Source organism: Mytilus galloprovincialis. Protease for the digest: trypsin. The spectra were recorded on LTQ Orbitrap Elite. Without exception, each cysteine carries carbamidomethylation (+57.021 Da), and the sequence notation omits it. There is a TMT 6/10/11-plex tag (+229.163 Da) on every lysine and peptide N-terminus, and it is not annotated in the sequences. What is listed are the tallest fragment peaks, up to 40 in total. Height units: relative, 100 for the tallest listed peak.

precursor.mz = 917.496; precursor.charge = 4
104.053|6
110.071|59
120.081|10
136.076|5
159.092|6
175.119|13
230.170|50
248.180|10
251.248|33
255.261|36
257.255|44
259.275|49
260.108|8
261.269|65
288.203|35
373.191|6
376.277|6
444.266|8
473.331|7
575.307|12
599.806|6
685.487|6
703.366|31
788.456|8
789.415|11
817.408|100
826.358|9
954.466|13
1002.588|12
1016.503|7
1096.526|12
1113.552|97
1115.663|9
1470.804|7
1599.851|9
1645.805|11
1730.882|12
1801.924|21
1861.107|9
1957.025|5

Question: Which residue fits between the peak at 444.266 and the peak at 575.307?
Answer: A difference of 131.041 is observed; it matches methionine (M), residue mass 131.040.

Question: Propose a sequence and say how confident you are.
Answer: DVMQNHLMQILTLVAMEKPPTTNAEDIR [0.90]

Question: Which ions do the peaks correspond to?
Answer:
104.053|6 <M immonium>
110.071|59 <H immonium>
120.081|10 <?>
136.076|5 <?>
159.092|6 <?>
175.119|13 <y_1>
230.170|50 <intact tag>
248.180|10 <?>
251.248|33 <?>
255.261|36 <?>
257.255|44 <?>
259.275|49 <?>
260.108|8 <int MQ>
261.269|65 <?>
288.203|35 <y_2>
373.191|6 <int LMQ>
376.277|6 <?>
444.266|8 <b_2>
473.331|7 <?>
575.307|12 <b_3>
599.806|6 <b_8 2+>
685.487|6 <?>
703.366|31 <b_4>
788.456|8 <?>
789.415|11 <a_5>
817.408|100 <b_5>
826.358|9 <?>
954.466|13 <b_6>
1002.588|12 <?>
1016.503|7 <y_9>
1096.526|12 <y_10-NH3>
1113.552|97 <y_10>
1115.663|9 <?>
1470.804|7 <y_11>
1599.851|9 <y_12>
1645.805|11 <?>
1730.882|12 <y_13>
1801.924|21 <y_14>
1861.107|9 <?>
1957.025|5 <?>

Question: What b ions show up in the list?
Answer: b2, b3, b4, b5, b6 and b8.

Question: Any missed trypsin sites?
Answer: None.

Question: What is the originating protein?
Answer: Glucose-6-phosphate 1-dehydrogenase (MGAL_10B052569, A0A8B6F4F8), residues 290 to 317.